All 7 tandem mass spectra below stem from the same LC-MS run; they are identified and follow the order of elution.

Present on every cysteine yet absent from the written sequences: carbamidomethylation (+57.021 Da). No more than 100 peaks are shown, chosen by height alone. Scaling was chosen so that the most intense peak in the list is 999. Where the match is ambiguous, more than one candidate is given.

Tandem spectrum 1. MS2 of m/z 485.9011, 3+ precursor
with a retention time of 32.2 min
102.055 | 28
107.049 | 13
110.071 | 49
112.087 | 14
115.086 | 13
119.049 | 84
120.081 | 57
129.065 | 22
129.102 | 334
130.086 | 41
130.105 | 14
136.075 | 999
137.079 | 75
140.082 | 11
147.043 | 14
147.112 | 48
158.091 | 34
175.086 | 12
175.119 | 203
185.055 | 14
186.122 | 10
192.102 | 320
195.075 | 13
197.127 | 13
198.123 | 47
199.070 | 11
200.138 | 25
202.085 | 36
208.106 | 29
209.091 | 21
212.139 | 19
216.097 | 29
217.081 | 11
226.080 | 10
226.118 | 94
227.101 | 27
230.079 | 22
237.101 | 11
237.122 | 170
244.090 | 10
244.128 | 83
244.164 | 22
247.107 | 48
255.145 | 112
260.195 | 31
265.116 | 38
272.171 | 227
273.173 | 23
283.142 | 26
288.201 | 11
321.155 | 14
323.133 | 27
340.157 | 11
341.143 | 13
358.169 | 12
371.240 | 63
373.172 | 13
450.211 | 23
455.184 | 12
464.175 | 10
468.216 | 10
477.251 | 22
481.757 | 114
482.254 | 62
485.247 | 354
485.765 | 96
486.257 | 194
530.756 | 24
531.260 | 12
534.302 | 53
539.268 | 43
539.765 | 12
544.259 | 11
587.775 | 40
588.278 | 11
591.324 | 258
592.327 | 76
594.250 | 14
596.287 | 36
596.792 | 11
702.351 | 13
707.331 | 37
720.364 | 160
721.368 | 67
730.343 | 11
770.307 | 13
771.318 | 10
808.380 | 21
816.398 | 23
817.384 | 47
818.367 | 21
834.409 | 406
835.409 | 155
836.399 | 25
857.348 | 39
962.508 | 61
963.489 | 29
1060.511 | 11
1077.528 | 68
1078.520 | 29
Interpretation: YTNN[+0.9840]KNEGYVPR
Certainty: firm
Also possible: none
Chemical formula: C63H94N18O22
Precursor mass error: +1.7 ppm
Neutral mass: 1454.681 Da
Order not shown by the fragments: Y1-T2
Assignments:
- 175.119: y_1
- 272.171: y_2
- 371.240: y_3
- 186.122: y_3^2+
- 534.302: y_4
- 591.324: y_5
- 720.364: y_6
- 834.409: y_7
- 962.508: y_8
- 481.757: y_8^2+
- 1077.528: y_9
- 539.268: y_9^2+
- 596.287: y_10^2+
- 265.116: b_2
- 158.091: y_1-17
- 255.145: y_2-17
- 702.351: y_6-18
- 816.398: y_7-18
- 817.384: y_7-17
- 1060.511: y_9-17
- 530.756: y_9-17^2+
- 587.775: y_10-17^2+
- 247.107: b_2-18
- 237.122: a_2
- 197.127: internal VP
- 216.097: internal TN
- 226.080: internal NE-18
- 244.090: internal NE
- 244.128: internal N[+0.9840]K
- 358.169: internal NN[+0.9840]K
- 464.175: internal NEGY
- 102.055: Imm-E
- 112.087: Imm-R-17
- 136.075: Imm-Y
- 137.079: Imm-Y M+1
- 273.173: y_2 M+1
- 482.254: y_8^2+ M+1
- 531.260: y_9-17^2+ M+1
- 539.765: y_9^2+ M+1
- 588.278: y_10-17^2+ M+1
- 592.327: y_5 M+1
- 596.792: y_10^2+ M+1
- 721.368: y_6 M+1
- 835.409: y_7 M+1

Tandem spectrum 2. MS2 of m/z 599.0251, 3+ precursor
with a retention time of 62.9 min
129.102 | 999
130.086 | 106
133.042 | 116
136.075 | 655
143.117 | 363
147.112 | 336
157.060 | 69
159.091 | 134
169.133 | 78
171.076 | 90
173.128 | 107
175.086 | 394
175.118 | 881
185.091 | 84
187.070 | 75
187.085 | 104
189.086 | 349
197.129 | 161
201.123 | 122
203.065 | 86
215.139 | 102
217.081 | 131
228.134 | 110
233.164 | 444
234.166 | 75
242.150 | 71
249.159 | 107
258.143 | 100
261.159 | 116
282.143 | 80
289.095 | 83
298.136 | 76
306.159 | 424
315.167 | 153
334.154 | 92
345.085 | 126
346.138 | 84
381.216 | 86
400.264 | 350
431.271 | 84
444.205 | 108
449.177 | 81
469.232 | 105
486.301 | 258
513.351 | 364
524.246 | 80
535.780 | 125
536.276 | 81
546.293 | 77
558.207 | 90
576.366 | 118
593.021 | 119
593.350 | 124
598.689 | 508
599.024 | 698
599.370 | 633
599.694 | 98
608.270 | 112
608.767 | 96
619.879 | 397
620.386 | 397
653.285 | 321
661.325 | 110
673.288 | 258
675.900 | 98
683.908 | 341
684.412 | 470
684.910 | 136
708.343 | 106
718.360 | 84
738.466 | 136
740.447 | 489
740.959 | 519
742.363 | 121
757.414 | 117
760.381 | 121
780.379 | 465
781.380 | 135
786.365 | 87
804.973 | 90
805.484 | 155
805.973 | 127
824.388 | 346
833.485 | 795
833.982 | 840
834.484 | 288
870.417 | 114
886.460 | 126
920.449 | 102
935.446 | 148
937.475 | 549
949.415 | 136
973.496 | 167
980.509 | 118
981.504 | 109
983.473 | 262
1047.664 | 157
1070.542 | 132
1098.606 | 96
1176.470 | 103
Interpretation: KGELQSSPVLIRPTLR picked at isotope +1
Certainty: firm
Also possible: none
Chemical formula: C79H140N24O23
Neutral mass: 1794.053 Da (M+1 peak)
Order not shown by the fragments: S7-R12, P13-L15
Assignments:
- 175.118: y_1
- 486.301: y_4
- 576.366: y_10^2+
- 619.879: y_11^2+
- 683.908: y_12^2+
- 740.447: y_13^2+
- 804.973: y_14^2+
- 833.485: y_15^2+
- 315.167: b_3
- 738.466: y_6-17
- 1047.664: y_9-17
- 298.136: b_3-17
- 593.021: precursor-17^3+
- 598.689: precursor^3+
- 599.024: precursor^3+ M+1
- 684.412: y_12^2+ M+1
- 684.910: y_12^2+ M+2
- 833.982: y_15^2+ M+1
- 834.484: y_15^2+ M+2

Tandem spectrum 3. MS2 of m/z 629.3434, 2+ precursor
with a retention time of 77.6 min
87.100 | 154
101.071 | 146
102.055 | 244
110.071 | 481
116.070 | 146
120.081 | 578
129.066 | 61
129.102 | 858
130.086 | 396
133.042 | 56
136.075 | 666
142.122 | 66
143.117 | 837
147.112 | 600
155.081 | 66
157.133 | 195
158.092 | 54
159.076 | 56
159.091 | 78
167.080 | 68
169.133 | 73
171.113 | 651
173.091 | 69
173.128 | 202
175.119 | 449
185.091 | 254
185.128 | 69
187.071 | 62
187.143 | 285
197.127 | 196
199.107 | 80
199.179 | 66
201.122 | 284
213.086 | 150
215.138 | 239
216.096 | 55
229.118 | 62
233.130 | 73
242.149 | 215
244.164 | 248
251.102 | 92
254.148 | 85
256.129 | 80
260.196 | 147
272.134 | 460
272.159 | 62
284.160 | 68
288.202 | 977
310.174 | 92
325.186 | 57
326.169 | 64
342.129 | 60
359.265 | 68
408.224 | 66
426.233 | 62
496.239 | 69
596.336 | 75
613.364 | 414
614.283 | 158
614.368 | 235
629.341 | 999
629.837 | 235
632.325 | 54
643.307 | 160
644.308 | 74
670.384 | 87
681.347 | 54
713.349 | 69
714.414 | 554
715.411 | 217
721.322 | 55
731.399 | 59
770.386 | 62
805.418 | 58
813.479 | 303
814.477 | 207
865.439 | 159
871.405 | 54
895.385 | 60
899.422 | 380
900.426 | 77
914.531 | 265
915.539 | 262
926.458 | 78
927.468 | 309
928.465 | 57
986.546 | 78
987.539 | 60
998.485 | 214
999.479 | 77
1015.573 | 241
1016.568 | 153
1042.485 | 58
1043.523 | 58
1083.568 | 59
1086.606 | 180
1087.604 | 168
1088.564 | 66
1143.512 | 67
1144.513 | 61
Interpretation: RN[+0.9840]GGDIVGEVLK
Certainty: firm
Also possible: none
Chemical formula: C53H92N16O19
Precursor mass error: -0.2 ppm
Neutral mass: 1256.672 Da
Order not shown by the fragments: R1-N2, G3-I6
Assignments:
- 147.112: y_1
- 260.196: y_2
- 359.265: y_3
- 986.546: y_10
- 272.134: b_2
- 614.283: b_6
- 713.349: b_7
- 770.386: b_8
- 899.422: b_9
- 998.485: b_10
- 129.102: y_1-18
- 130.086: y_1-17
- 1083.568: y_11-18
- 629.341: precursor^2+
- 102.055: Imm-E
- 629.837: precursor^2+ M+1
- 900.426: b_9 M+1
- 999.479: b_10 M+1

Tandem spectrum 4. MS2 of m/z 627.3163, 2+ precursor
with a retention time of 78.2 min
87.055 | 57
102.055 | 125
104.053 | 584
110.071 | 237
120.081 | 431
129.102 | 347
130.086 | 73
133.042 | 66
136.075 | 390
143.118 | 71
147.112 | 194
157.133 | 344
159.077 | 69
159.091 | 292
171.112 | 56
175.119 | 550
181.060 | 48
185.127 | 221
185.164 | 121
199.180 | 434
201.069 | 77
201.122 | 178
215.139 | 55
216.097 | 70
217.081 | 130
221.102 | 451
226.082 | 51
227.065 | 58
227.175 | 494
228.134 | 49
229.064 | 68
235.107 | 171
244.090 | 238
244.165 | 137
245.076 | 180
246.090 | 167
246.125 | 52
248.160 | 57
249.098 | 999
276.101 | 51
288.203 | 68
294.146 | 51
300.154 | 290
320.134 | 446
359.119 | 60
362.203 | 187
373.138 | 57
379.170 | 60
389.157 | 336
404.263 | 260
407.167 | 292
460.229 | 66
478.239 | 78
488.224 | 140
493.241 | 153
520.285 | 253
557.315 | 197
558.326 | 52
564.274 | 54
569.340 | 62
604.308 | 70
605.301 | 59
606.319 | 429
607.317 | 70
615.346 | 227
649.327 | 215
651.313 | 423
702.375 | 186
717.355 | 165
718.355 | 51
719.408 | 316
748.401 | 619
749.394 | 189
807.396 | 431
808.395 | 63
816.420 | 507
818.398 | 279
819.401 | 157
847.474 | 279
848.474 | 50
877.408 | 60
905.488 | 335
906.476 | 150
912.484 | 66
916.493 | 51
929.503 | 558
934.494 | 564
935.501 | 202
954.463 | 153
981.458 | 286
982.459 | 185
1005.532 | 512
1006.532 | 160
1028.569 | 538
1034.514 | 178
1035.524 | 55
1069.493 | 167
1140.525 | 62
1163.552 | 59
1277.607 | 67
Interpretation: LADFGVSAMNTK
Certainty: firm
Also possible: none
Chemical formula: C54H88N14O18S
Precursor mass error: +4.7 ppm
Neutral mass: 1252.618 Da
Order not shown by the fragments: G5-V6
Assignments:
- 147.112: y_1
- 248.160: y_2
- 362.203: y_3
- 493.241: y_4
- 564.274: y_5
- 651.313: y_6
- 807.396: y_8
- 954.463: y_9
- 1069.493: y_10
- 1140.525: y_11
- 185.127: b_2
- 300.154: b_3
- 129.102: y_1-18
- 130.086: y_1-17
- 157.133: a_2
- 87.055: Imm-N
- 104.053: Imm-M
- 120.081: Imm-F
- 808.395: y_8 M+1

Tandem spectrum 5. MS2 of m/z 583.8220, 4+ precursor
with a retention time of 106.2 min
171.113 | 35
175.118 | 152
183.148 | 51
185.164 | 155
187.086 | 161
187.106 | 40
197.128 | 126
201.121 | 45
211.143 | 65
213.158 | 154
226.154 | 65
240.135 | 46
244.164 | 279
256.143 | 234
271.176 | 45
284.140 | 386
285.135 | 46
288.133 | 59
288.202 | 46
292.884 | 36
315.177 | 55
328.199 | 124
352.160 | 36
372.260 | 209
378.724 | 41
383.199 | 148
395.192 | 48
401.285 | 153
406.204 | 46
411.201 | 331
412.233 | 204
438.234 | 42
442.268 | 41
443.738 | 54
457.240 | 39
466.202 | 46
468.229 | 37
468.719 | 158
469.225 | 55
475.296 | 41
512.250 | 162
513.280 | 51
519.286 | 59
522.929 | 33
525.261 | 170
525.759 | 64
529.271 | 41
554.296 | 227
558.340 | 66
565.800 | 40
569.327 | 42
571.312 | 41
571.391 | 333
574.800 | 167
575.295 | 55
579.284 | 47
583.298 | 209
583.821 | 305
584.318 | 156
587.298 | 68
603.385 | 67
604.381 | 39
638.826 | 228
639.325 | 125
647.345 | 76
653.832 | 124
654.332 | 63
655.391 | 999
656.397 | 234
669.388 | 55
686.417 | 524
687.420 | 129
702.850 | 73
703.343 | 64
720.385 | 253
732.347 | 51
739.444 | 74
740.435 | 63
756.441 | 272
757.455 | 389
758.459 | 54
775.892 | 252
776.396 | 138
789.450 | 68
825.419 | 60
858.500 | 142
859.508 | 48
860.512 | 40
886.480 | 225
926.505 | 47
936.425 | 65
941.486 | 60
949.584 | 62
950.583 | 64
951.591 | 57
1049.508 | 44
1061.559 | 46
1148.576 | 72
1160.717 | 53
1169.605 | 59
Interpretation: LPTASVIVPFHNEHWTTLLR picked at isotope +1
Certainty: good
Also possible: none
Chemical formula: C109H167N29O28
Neutral mass: 2331.259 Da (M+1 peak)
Order not shown by the fragments: L1-P2, T3-V6, P9-F10, N12-H14
Assignments:
- 175.118: y_1
- 288.202: y_2
- 401.285: y_3
- 603.385: y_5
- 789.450: y_6
- 1169.605: y_9
- 653.832: y_10^2+
- 775.892: y_12^2+
- 825.419: y_13^2+
- 211.143: b_2
- 569.327: b_6
- 271.176: y_2-17
- 183.148: a_2
- 654.332: y_10^2+ M+1
- 776.396: y_12^2+ M+1

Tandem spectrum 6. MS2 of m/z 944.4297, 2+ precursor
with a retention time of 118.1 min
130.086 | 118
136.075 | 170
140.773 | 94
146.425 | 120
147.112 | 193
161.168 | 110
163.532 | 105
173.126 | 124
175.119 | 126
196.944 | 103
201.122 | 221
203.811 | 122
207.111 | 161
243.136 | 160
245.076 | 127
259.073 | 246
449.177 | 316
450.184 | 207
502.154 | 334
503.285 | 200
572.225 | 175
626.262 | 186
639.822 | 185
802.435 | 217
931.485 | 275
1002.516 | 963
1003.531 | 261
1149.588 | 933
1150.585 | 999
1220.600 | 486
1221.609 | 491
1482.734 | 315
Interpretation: EM[+15.9949]QDFAFAEVAENTIR picked at isotope +1
Certainty: good
Also possible: none
Chemical formula: C81H123N21O29S
Neutral mass: 1886.845 Da (M+1 peak)
Order not shown by the fragments: E1-Q3, D4-A6, V10-E12, N13-I15
Assignments:
- 175.119: y_1
- 503.285: y_4
- 802.435: y_7
- 931.485: y_8
- 1002.516: y_9
- 1149.588: y_10
- 1482.734: y_13
- 259.073: b_2-18
- 502.154: b_4-18
- 1150.585: y_10 M+1

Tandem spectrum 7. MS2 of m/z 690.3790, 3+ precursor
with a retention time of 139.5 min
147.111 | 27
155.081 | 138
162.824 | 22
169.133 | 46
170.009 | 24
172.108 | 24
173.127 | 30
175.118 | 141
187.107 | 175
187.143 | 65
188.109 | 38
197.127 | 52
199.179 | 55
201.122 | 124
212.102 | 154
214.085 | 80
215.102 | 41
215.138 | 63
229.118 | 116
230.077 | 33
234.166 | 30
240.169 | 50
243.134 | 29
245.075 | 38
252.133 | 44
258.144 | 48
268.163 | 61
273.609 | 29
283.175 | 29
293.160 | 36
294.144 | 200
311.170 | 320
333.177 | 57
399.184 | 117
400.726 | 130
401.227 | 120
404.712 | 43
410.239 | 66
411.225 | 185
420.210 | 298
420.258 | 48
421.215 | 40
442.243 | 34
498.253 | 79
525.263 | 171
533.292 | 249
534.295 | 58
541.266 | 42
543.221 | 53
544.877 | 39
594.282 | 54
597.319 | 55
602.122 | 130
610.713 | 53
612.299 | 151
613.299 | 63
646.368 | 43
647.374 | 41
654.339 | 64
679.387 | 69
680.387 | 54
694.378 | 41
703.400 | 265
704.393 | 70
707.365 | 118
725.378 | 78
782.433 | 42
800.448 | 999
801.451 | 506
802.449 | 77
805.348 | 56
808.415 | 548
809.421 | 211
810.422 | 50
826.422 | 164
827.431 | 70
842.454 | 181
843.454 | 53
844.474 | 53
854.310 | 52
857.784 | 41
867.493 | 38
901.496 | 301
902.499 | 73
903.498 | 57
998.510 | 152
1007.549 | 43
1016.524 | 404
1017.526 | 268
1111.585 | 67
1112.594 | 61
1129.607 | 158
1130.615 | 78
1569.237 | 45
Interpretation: NPVVDSLTIIDTPGILSGEK picked at isotope +1
Certainty: firm
Also possible: none
Chemical formula: C91H154N22O32
Neutral mass: 2068.115 Da (M+1 peak)
Order not shown by the fragments: N1-P2, G18-E19
Assignments:
- 147.111: y_1
- 333.177: y_3
- 420.210: y_4
- 533.292: y_5
- 646.368: y_6
- 703.400: y_7
- 800.448: y_8
- 400.726: y_8^2+
- 901.496: y_9
- 1016.524: y_10
- 1129.607: y_11
- 212.102: b_2
- 311.170: b_3
- 410.239: b_4
- 525.263: b_5
- 612.299: b_6
- 725.378: b_7
- 826.422: b_8
- 258.144: y_2-18
- 782.433: y_8-18
- 442.243: y_9-18^2+
- 998.510: y_10-18
- 1111.585: y_11-18
- 293.160: b_3-18
- 294.144: b_3-17
- 594.282: b_6-18
- 707.365: b_7-18
- 808.415: b_8-18
- 283.175: a_3
- 155.081: internal PG
- 169.133: internal PV-28
- 173.127: internal SL-28
- 187.107: internal VD-28
- 187.143: internal LT-28
- 197.127: internal PV
- 201.122: internal SL
- 215.102: internal VD
- 215.138: internal LT
- 229.118: internal ID
- 268.163: internal PGI
- 411.225: internal PVVD
- 498.253: internal PVVDS
- 188.109: internal VD-28 M+1
- 401.227: y_8^2+ M+1
- 421.215: y_4 M+1
- 534.295: y_5 M+1
- 613.299: b_6 M+1
- 647.374: y_6 M+1
- 801.451: y_8 M+1
- 802.449: y_8 M+2
- 809.421: b_8-18 M+1
- 810.422: b_8-18 M+2
- 827.431: b_8 M+1
- 902.499: y_9 M+1
- 903.498: y_9 M+2
- 1017.526: y_10 M+1
- 1112.594: y_11-18 M+1
- 1130.615: y_11 M+1

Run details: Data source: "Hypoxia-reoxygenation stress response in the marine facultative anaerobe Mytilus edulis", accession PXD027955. The analysed material came from Mytilus edulis. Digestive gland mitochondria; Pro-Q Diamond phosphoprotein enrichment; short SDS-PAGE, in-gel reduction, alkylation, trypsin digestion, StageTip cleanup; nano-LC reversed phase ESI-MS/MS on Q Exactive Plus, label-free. Proteolytic enzyme: trypsin.